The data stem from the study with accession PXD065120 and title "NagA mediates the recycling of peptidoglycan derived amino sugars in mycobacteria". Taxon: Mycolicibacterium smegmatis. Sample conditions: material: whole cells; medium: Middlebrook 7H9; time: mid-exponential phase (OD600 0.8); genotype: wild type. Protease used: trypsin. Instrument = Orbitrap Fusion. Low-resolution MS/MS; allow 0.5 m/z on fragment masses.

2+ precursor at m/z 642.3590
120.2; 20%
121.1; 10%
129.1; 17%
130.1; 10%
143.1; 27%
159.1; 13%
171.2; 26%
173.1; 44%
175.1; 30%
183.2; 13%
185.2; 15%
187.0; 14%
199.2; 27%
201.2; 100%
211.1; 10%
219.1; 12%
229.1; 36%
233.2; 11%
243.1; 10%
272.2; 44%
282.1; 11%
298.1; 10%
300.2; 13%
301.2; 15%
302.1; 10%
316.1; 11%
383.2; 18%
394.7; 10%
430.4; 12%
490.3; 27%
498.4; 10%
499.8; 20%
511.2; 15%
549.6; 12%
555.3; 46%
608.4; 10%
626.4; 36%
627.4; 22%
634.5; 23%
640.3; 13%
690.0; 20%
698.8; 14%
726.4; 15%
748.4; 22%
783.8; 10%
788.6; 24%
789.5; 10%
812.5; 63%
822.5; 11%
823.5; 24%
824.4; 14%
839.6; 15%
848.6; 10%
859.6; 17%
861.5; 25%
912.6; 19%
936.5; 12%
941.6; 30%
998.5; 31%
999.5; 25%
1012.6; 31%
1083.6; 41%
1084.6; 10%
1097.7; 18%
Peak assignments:
ion	m/z
y1 +R	175.1
y5	555.3
y6 +A	626.4
y7 +W	812.5
y8 +E	941.6
y9 +A	1012.6
y10 +A	1083.6
b2 +SL	201.2
b3 +A	272.2
b2-H2O	183.2
b6-H2O	640.3
a2	173.1
imm. W	159.1
y10 13C	1084.6
Candidates, best first:
1. SLAAEWAPLGIR: 99%
Modifications: none | Calculated monoisotopic mass: 1282.7034 Da | Explained intensity: 38% | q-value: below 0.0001 | Taxon: Mycolicibacterium smegmatis